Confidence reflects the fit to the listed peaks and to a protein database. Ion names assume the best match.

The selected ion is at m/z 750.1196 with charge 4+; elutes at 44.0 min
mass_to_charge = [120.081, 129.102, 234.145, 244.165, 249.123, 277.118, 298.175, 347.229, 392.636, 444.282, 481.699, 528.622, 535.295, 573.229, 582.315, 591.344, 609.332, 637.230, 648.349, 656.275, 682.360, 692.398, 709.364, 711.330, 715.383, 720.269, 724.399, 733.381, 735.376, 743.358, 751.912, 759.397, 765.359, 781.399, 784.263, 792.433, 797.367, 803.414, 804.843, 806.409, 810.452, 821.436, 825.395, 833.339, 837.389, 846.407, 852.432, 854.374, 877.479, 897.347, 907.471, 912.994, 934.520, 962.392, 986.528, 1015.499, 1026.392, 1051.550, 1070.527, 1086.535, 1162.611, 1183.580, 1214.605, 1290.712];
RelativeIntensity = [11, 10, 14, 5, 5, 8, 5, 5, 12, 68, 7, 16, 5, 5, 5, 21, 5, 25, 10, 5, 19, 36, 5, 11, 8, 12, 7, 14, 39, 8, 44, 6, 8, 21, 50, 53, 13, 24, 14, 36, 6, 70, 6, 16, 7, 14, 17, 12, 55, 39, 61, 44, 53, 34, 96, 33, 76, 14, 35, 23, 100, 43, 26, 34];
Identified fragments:
234.145 y(2) +SK
347.229 y(3) +L
444.282 y(4) +P
591.344 y(5) +F
692.398 y(6) +T
821.436 y(7) +E
934.520 y(8) +I
1162.611 y(10) +PM
1290.712 y(11) +K
792.433 y(14)++ +HGV
528.622 y(14)+++
877.479 y(16)++ +GL
912.994 y(17)++ +A
986.528 y(18)++ +F
637.230 b(5)
784.263 b(6) +M(+15.99)
392.636 b(6)++
897.347 b(7) +L
1026.392 b(8) +E
804.843 b(14)++
854.374 b(15)++ +V
129.102 y(1)-H2O
803.414 y(7)-H2O
715.383 y(13)-NH3++
573.229 b(5)-CH4SO
720.269 b(6)-CH4SO
962.392 b(8)-CH4SO
249.123 TF internal
277.118 EF internal
298.175 PLS internal
120.081 immonium F
Possible peptides:
- KDM(+15.99)MDM(+15.99)LEFAGLHGVKPMIETFPLSK | 55%
- KDMM(+15.99)DM(+15.99)LEFAGLHGVKPMIETFPLSK | 40%
The doubt is over which residue is modified.
Observed mass: 2996.449 Da

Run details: Sample origin: Polytomella sp. SAG 198.80. Experimental condition: strain: SAG 198.80; material: cells; medium: HBP medium with butyrate (1 gC/L); time: exponential growth phase. Digestion was done with trypsin. Analysis was carried out on Q Exactive HF.